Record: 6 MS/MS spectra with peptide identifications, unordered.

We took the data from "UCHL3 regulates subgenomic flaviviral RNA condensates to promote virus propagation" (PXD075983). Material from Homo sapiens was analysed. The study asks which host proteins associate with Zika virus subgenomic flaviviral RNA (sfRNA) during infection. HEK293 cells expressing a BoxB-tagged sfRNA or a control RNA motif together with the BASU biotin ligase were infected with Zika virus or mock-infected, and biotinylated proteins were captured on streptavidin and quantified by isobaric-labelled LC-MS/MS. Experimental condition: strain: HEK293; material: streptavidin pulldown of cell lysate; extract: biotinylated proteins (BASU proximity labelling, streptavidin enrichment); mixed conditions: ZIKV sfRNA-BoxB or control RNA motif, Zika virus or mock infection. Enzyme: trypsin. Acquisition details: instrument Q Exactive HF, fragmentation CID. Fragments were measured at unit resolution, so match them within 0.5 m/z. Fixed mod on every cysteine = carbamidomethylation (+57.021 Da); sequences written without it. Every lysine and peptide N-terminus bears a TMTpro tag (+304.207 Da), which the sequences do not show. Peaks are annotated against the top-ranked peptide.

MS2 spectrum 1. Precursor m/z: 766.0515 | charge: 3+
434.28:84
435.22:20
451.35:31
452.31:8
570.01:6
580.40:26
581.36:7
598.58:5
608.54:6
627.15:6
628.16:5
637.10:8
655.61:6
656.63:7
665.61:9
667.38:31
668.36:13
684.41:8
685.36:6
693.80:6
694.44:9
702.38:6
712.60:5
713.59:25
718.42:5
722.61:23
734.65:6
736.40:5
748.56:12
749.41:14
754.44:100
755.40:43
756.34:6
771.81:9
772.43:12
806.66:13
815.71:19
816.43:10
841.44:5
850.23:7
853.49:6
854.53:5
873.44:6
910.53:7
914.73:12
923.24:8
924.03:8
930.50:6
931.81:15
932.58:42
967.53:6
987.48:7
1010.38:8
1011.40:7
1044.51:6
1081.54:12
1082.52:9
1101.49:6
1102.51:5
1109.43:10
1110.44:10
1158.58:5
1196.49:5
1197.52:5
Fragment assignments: y4 = 754.44; b1 = 434.28; y4 isotope = 755.40; y3 = 667.38; y1 = 451.35; y2 = 580.40; b18-H2O 2+ = 713.59; b18 2+ = 722.61; b1 isotope = 435.22; b20 2+ = 815.71; y22 2+ = 931.81; b20-H2O 2+ = 806.66; y3 isotope = 668.36; y9 = 1081.54; b7 = 816.43; b19 2+ = 771.81; b16 2+ = 665.61; y9 isotope = 1082.52; y1 isotope = 452.31; b10 = 987.48; y2 isotope = 581.36; y6 = 910.53; y5 = 853.49; b9 = 930.50; b8 = 873.44; y7 = 967.53; b11 = 1044.51; b17 2+ = 693.80; b12 = 1101.49; b5 = 702.38; b13 = 1158.58; y15 2+ = 712.60; b12 isotope = 1102.51; y4-H2O = 736.40
Candidates:
#1 EPGGGGGGGGGGGGGGGGVSSEK (high, 99%)
Monoisotopic mass: 2295.1337 Da
Bond coverage: 17 of 22
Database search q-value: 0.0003
From protein: Zinc finger protein 503 (ZNF503, Q96F45)
Residues: 187-209
Species: Homo sapiens
Precursor neutral mass: 2295.133 Da
Stretches of unproven order: P2-G5

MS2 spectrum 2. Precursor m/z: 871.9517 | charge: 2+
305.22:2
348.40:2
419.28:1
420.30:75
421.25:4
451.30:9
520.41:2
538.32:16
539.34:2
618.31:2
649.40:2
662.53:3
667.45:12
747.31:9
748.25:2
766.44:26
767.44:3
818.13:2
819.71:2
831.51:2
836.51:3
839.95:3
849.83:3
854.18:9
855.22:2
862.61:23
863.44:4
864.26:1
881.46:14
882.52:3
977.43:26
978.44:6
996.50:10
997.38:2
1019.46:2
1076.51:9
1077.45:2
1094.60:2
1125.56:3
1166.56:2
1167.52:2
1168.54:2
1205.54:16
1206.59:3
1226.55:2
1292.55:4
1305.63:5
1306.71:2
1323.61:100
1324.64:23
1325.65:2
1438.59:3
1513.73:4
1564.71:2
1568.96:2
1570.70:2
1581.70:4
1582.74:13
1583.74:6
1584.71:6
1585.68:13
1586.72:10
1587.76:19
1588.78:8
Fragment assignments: y9 = 1323.61; b1 = 420.30; y4 = 766.44; b6 = 977.43; y9 isotope = 1324.64; y2 = 538.32; b8 = 1205.54; y5 = 881.46; y3 = 667.45; y6 = 996.50; b4 = 747.31; b7 = 1076.51; y1 = 451.30; y9-H2O = 1305.63; b1 isotope = 421.25; b9 = 1292.55; y5 isotope = 882.52; y7 = 1125.56; y4 isotope = 767.44; b8 isotope = 1206.59; y9 2+ = 662.53; b3 = 618.31; y2 isotope = 539.34; b7 isotope = 1077.45; y3-H2O = 649.40; y6 isotope = 997.38; b4 isotope = 748.25
Candidates:
#1 DPTEDDVESK (high, 99%)
Monoisotopic mass: 1741.8867 Da
Bond coverage: 8 of 9
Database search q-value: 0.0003
From protein: Transcriptional repressor p66-alpha (GATAD2A, Q86YP4)
Residues: 18-27
Species: Homo sapiens
Precursor neutral mass: 1741.889 Da
Stretches of unproven order: P2-T3

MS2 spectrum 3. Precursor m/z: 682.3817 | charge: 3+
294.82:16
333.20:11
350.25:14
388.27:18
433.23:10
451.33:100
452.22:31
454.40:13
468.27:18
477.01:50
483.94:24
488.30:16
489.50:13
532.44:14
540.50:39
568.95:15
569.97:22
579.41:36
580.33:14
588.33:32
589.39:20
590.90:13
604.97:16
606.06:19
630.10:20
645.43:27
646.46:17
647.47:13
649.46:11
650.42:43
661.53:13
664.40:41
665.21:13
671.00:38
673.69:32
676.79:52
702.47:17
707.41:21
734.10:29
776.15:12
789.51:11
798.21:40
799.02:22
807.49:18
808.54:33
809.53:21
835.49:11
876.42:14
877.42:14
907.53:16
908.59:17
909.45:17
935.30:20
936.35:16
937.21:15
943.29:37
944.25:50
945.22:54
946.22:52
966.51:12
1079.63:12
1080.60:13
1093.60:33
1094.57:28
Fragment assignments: y1 = 451.33; y5 2+ = 477.01; b11 2+ = 798.21; b4 = 808.54; b7 = 1093.60; y2 = 588.33; y1 isotope = 452.22; b7 isotope = 1094.57; b3 = 645.43; y7 2+ = 569.97; b4 isotope = 809.53; y3 = 702.47; y2 2+ = 294.82; b5 = 907.53; b2 = 532.44; b8 2+ = 590.90; y4 2+ or y1-H2O = 433.23
Candidates:
#1 NLLYVADSYNHK (high, 99%)
Monoisotopic mass: 2044.1239 Da
Bond coverage: 9 of 11
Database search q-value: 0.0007
From protein: NHL repeat-containing protein 2 (NHLRC2, Q8NBF2)
Residues: 487-498
Species: Homo sapiens
Precursor neutral mass: 2044.123 Da
Stretches of unproven order: N1-L2, A6-D7

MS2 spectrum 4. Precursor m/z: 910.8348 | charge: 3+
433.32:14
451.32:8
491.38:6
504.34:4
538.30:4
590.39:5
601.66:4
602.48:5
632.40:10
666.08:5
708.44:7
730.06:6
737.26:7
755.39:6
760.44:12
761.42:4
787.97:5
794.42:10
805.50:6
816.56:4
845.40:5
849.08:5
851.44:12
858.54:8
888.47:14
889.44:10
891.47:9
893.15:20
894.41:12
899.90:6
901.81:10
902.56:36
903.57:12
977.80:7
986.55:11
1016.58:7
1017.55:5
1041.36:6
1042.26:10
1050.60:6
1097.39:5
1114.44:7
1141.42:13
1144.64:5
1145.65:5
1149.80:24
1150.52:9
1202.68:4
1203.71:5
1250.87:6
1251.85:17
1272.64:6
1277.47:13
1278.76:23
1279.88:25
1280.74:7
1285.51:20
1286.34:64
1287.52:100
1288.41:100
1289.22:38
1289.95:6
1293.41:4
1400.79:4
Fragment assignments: y6 = 902.56; y18 2+ = 1149.80; b1 = 433.32; b5 = 888.47; y6 isotope = 903.57; b4 = 760.44; y12 2+ = 794.42; b3 = 632.40; y1 = 451.32; b6 = 1016.58; y4 = 708.44; b8 = 1272.64; y5 = 805.50; y11 2+ = 730.06; y10 2+ = 666.08; b7 = 1144.64; y13-H2O 2+ = 849.08; b6 isotope = 1017.55; b2 = 504.34; y9 = 1202.68; b4 isotope = 761.42; b9 = 1400.79; y2 = 538.30
Candidates:
#1 QAQQQQQQQQGSRPPGLSK (high, 99%)
Monoisotopic mass: 2729.4818 Da
Bond coverage: 15 of 18
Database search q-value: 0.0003
From protein: MAX gene-associated protein (MGA, Q8IWI9)
Residues: 972-990
Species: Homo sapiens
Precursor neutral mass: 2729.483 Da
Stretches of unproven order: G11-R13, G16-L17

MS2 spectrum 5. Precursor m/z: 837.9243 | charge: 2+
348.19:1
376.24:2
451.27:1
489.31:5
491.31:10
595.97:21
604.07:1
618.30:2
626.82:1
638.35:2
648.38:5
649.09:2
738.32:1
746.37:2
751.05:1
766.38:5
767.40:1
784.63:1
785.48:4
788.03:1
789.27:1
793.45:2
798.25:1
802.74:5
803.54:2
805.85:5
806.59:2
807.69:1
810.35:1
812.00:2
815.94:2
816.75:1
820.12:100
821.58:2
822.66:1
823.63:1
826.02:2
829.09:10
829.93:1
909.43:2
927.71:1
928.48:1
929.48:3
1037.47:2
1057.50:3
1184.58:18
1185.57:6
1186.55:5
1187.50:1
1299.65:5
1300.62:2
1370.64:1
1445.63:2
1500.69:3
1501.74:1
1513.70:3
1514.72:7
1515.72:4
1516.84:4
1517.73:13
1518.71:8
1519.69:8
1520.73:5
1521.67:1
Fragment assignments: y9 = 1184.58; precursor-H2O 2+ = 829.09; b2 = 491.31; y9 isotope = 1185.57; b4 = 766.38; y4 = 489.31; b7 = 1186.55; y10 = 1299.65; b6 = 1057.50; b5 = 929.48; b10 = 1500.69; y7 = 909.43; y8 = 1037.47; b3 = 638.35; b1 = 376.24; y6 = 746.37; y10 isotope = 1300.62; b4 isotope = 767.40; b7 isotope = 1187.50; b10 isotope = 1501.74
Candidates:
#1 ADFQYQESNLR (high, 99%)
Monoisotopic mass: 1673.8334 Da
Bond coverage: 8 of 10
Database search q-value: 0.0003
From protein: Protein FAM76B (FAM76B, Q5HYJ3)
Residues: 282-292
Species: Homo sapiens
Precursor neutral mass: 1673.834 Da
Stretches of unproven order: S8-L10

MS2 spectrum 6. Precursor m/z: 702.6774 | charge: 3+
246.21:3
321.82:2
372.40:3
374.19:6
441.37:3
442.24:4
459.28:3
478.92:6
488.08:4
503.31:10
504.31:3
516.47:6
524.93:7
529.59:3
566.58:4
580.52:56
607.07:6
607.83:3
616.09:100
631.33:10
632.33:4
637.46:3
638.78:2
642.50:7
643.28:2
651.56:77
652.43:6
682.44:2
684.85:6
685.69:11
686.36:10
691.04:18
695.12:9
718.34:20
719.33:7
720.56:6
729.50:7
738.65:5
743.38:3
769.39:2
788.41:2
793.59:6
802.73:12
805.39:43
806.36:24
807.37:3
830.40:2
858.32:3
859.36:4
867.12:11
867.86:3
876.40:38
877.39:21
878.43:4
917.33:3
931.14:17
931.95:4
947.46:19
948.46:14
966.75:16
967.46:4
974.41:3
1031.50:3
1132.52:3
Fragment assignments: b10 2+ = 616.09; b11 2+ = 651.56; b9 2+ = 580.52; y7 = 805.39; y8 = 876.40; y7 isotope = 806.36; y8 isotope = 877.39; y6 = 718.34; y9 = 947.46; b16 2+ = 931.14; b17 2+ = 966.75; y9 isotope = 948.46; b14 2+ = 802.73; b15 2+ = 867.12; y4 = 503.31; y5 = 631.33; b12 2+ = 695.12; y6 isotope = 719.33; y3 = 374.19; y5 isotope = 632.33; b1 = 442.24; y8-NH3 = 859.36; y4 isotope = 504.31; b4 = 743.38; y2 = 246.21; b8 = 1031.50; y11 = 1132.52; b6 2+ = 459.28; b7 = 974.41; y14 2+ = 682.44; b5 = 830.40; y13 2+ = 638.78
Candidates:
#1 HAETSSGGQAASSQEQAR (high, 99%)
Monoisotopic mass: 2105.0058 Da
Bond coverage: 15 of 17
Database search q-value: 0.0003
From protein: Filaggrin (FLG, P20930)
Residues: 1657-1674
Species: Homo sapiens
Precursor neutral mass: 2105.010 Da
Stretches of unproven order: A2-T4